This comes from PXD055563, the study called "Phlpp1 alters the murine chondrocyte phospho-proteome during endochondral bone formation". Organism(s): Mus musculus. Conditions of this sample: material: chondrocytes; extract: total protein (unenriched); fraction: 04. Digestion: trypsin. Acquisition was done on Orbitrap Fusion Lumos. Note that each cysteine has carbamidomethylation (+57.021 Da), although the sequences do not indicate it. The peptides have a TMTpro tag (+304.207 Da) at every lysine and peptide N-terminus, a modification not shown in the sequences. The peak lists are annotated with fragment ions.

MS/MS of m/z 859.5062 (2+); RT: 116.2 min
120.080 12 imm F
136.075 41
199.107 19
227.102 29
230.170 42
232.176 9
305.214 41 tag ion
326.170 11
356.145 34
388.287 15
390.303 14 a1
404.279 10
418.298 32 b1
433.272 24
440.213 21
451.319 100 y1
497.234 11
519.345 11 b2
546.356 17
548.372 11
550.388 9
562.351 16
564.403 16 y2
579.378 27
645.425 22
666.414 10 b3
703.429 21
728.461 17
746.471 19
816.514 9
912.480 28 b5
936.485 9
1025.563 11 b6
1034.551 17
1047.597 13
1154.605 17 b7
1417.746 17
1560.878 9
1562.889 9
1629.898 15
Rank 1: LTFMDLELK
Match probability: 99%
Molecular formula: C67[13C]14H134N12[15N]4O21S | Precursor error: -0.2 ppm | Intensity explained: 36% | Bond coverage: 7 of 8 | Protein: Structural maintenance of chromosomes flexible hinge domain-containing protein 1 (Smchd1, Q6P5D8) | Species: Mus musculus | Stretches of unproven order: M4-D5